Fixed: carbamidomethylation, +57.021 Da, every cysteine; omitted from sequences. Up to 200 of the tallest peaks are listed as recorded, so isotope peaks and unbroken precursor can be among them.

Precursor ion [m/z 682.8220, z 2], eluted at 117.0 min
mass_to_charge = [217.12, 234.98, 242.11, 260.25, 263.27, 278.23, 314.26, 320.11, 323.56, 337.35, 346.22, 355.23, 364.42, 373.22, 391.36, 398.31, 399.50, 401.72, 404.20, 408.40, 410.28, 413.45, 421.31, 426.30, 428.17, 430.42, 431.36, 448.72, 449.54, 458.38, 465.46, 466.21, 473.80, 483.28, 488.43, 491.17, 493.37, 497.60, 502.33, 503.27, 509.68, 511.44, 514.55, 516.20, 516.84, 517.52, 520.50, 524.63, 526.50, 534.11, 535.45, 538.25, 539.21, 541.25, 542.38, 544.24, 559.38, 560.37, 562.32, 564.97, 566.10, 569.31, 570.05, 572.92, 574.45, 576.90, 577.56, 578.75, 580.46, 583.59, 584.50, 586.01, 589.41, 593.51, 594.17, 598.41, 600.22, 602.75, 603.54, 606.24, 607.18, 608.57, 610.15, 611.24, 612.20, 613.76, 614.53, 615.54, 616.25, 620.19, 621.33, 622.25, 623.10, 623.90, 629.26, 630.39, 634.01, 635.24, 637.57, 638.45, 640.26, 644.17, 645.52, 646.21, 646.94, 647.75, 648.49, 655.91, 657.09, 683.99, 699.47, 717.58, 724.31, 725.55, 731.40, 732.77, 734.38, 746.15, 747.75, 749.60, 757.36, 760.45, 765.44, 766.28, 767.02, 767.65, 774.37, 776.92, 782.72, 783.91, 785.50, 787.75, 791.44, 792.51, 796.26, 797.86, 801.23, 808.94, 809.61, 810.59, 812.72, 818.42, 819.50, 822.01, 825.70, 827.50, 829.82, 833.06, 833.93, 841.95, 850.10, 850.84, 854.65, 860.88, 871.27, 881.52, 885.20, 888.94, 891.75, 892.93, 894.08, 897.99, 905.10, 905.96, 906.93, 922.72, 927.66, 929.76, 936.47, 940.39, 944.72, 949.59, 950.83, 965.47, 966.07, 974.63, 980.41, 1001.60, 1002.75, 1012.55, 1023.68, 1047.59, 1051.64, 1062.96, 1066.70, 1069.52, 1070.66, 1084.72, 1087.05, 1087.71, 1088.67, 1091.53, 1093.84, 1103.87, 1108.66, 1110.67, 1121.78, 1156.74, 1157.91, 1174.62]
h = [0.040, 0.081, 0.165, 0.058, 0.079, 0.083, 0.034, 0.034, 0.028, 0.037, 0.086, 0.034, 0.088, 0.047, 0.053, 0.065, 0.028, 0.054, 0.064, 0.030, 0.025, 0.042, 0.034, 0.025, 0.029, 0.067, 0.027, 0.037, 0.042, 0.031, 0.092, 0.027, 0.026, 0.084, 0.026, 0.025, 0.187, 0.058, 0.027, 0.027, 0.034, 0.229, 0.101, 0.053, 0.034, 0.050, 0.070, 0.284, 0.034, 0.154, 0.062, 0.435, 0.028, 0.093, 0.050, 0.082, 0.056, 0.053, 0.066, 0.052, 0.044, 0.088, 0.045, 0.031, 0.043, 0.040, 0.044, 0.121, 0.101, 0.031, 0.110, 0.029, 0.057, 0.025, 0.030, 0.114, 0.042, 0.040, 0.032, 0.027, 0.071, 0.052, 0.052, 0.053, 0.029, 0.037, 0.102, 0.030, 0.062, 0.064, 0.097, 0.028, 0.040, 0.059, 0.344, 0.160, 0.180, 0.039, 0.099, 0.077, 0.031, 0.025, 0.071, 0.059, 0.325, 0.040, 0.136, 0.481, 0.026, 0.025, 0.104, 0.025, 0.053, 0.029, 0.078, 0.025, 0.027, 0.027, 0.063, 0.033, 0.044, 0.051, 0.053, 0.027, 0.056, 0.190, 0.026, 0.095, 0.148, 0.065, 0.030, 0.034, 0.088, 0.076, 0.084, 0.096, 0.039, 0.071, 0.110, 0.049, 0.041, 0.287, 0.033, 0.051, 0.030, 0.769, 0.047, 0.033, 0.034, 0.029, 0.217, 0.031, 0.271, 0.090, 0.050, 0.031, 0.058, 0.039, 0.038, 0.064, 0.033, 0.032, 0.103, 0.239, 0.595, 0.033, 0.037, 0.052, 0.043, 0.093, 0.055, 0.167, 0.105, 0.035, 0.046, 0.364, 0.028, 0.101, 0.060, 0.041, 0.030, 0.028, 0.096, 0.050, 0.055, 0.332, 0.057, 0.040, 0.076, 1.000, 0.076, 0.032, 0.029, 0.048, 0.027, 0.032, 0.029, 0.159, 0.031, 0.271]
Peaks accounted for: {"1087.71": "b9", "827.50": "b7", "974.63": "b8", "1174.62": "b10", "854.65": "y8", "511.44": "b4", "767.65": "y7", "493.37": "b4-H2O", "1156.74": "b10-H2O", "648.49": "y6-H2O", "598.41": "b5", "809.61": "b7-H2O", "699.47": "b6", "580.46": "b5-H2O", "1001.60": "y9", "364.42": "b3", "278.23": "y3", "263.27": "b2", "1088.67": "b9 isotope", "1002.75": "y9 isotope", "391.36": "y4", "1084.72": "y10-H2O", "749.60": "y7-H2O", "1157.91": "b10-H2O isotope"}
Ranked matches: {"FDTFSTQFLSTA": "firm, 99%"}
PTMs: none | Elemental formula: C63H89N13O21 | Monoisotopic mass: 1363.6296 Da | Error: -0.1 ppm | Bonds covered: 9 of 11 | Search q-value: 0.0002 | Protein's organism: Schizosaccharomyces pombe | Observed mass: 1363.629 Da

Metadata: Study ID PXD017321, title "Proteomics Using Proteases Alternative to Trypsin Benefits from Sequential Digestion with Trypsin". The analysed material came from Schizosaccharomyces pombe OY26. Sample details: strain: oy26; material: whole cell lysate; extract: in-gel digest with GluC. Enzyme: Glu-C. MS/MS on LTQ Orbitrap Elite, fragmentation by CID. The fragment scans are low resolution (about ±0.5 m/z).